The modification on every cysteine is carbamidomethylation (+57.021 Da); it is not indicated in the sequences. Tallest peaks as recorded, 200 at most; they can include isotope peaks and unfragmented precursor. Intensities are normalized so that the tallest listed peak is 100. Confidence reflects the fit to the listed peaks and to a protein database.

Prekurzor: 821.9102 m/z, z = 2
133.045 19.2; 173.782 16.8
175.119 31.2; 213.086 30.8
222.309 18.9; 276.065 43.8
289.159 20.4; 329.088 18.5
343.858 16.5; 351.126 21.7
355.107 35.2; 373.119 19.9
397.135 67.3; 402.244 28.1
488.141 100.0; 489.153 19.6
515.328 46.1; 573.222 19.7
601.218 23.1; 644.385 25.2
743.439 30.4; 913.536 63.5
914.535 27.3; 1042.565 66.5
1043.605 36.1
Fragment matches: 175.12 [y1]; 213.09 [b2]; 276.07 [CD internal]; 289.16 [y2]; 355.11 [b3-H2O]; 373.12 [b3]; 402.24 [y3]; 488.14 [b4]; 515.33 [y4]; 601.22 [b5]; 644.39 [y5]; 743.44 [y6]; 913.54 [y8]; 914.54 [y8 13C]; 1042.57 [y9]
Best candidate: [-17.0265]-QTCDIEGLVELLNR 0.99
Calculated monoisotopic mass: 1641.8032 Da; Precursor error: +1.6 ppm; Bond coverage: 11 of 13; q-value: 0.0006; Protein's organism: Mus musculus

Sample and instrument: Species sampled: Mus musculus. The proteins were cleaved with trypsin. The instrument in this experiment was LTQ Orbitrap Velos; ions were fragmented by HCD.